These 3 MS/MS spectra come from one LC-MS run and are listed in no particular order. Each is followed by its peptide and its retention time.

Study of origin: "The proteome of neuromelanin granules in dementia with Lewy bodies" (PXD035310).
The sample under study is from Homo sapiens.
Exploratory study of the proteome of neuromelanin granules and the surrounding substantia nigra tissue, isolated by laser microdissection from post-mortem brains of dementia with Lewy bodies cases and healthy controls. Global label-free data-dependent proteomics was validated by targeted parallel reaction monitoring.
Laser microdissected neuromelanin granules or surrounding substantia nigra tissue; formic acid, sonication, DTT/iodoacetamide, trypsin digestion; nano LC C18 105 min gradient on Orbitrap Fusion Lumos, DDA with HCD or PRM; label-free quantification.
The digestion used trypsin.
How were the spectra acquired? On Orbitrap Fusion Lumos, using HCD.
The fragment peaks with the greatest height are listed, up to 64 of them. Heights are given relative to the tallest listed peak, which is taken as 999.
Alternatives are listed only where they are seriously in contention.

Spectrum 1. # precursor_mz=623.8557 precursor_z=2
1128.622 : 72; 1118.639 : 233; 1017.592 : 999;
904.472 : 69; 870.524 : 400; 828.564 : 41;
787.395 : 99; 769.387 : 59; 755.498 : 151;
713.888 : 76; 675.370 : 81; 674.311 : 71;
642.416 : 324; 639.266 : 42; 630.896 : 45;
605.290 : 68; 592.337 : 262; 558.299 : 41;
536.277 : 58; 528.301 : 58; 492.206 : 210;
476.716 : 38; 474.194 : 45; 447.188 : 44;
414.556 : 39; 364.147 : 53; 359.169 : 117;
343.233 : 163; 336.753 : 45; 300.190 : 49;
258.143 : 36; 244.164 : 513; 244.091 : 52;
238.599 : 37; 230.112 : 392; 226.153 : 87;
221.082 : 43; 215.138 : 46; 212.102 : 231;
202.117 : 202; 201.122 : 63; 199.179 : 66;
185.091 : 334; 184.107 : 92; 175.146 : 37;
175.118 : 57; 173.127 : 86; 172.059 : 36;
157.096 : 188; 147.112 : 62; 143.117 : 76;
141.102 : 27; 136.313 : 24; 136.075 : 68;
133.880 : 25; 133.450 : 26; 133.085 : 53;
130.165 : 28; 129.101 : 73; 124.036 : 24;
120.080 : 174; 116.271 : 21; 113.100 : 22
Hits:
- (cam)-ATFDISLVVPK, probability 0.85
Peak assignments:
1017.592: y9
244.164: y2
870.524: y8
230.112: b2
642.416: y6
1118.639: y10
212.102: b2-H2O
492.206: b4
202.117: a2
120.080: immonium F
343.233: y3
755.498: y7
359.169: b3-H2O
787.395: b7-H2O
226.153: y2-H2O
173.127: internal IS-CO
129.101: y1-H2O
674.311: b6-H2O
904.472: b8
605.290: b5
201.122: internal IS
147.112: y1
364.147: internal TFD
300.190: internal SLV
474.194: b4-H2O
RT: 85.6 min

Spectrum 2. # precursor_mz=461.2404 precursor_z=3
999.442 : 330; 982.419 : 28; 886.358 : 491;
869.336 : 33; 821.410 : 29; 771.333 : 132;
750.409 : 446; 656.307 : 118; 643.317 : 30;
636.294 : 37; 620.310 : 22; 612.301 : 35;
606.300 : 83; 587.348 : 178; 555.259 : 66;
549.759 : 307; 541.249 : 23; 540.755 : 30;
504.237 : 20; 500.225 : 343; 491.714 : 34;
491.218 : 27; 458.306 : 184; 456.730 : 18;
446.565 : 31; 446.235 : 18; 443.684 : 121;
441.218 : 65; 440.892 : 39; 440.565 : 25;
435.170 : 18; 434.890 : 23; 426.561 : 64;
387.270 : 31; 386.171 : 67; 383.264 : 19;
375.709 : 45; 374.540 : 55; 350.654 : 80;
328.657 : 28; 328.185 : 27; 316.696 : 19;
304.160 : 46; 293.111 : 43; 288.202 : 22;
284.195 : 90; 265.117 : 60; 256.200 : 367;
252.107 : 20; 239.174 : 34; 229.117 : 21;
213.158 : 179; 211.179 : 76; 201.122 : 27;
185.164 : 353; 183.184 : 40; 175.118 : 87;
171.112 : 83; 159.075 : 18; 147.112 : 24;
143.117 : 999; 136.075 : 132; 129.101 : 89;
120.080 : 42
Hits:
- (cam)-ILVLDDTNHER, probability 0.85
Peak assignments:
143.117: a1
886.358: y7
256.200: a2
185.164: internal LV-CO
500.225: y8^2
999.442: y8
549.759: y9^2
213.158: internal LV
771.333: y6
443.684: y7^2
656.307: y5
284.195: b2
175.118: y1
171.112: b1
606.300: y10^2
386.171: y6^2
555.259: y4
441.218: y3
304.160: y2
491.714: y8-NH3^2
869.336: y7-NH3
540.755: y9-H2O^2
328.657: y5^2
982.419: y8-NH3
491.218: y8-H2O^2
328.185: internal VLD
201.122: internal LD-CO
541.249: y9-NH3^2
229.117: internal LD
252.107: internal NH
383.264: b3
435.170: y7-NH3^2
RT: 41.8 min

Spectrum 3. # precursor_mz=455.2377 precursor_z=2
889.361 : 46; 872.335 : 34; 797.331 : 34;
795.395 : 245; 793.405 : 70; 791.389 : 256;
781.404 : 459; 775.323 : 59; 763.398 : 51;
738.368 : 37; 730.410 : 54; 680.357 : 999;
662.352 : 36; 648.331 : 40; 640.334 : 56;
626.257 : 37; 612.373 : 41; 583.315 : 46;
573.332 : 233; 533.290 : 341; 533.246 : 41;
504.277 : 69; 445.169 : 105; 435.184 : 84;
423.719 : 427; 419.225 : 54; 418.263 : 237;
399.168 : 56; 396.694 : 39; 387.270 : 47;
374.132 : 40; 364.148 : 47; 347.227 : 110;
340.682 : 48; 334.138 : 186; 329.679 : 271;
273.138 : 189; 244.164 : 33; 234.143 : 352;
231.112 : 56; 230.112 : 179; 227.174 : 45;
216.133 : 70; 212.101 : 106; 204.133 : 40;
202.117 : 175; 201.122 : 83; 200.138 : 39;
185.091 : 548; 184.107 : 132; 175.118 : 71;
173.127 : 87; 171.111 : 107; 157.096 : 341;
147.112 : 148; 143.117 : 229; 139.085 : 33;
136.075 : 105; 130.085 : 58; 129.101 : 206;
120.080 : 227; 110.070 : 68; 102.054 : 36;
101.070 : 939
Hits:
- (cam)-ATFDAISK, probability 0.85
Peak assignments:
680.357: y6
101.070: a1
781.404: y7
234.143: y2
533.290: y5
418.263: y4
120.080: immonium F
129.101: y1-H2O
334.138: internal FDA
230.112: b2
202.117: a2
147.112: y1
347.227: y3
212.101: b2-H2O
435.184: internal TFDA
201.122: y4-NH3^2
216.133: y2-H2O
130.085: y1-NH3
763.398: y7-H2O
340.682: y6^2
364.148: internal TFD
662.352: y6-H2O
RT: 30.4 min